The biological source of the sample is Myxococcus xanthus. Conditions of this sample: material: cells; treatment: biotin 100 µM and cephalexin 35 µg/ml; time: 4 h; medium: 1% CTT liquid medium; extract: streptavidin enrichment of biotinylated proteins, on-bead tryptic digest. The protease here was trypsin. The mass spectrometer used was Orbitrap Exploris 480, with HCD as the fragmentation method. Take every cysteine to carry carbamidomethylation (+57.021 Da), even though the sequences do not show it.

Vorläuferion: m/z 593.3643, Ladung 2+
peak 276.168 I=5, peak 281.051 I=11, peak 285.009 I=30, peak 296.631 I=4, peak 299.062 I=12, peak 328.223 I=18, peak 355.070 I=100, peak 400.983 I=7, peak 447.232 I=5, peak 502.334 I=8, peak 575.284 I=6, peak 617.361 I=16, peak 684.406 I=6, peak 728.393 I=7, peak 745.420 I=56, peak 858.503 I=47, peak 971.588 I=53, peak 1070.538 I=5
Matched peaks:
ion	m/z
y(2)	276.168
y(4)	502.334
y(5)	617.361
y(6)	745.420
y(7)	858.503
y(8)	971.588
b(3)	328.223
y(6)-NH3	728.393
Sequences that fit: {"TLLLQDILTR": 0.99}
Theoretical neutral mass: 1184.7129 Da; Precursor error: +1.0 ppm; Explained intensity: 53%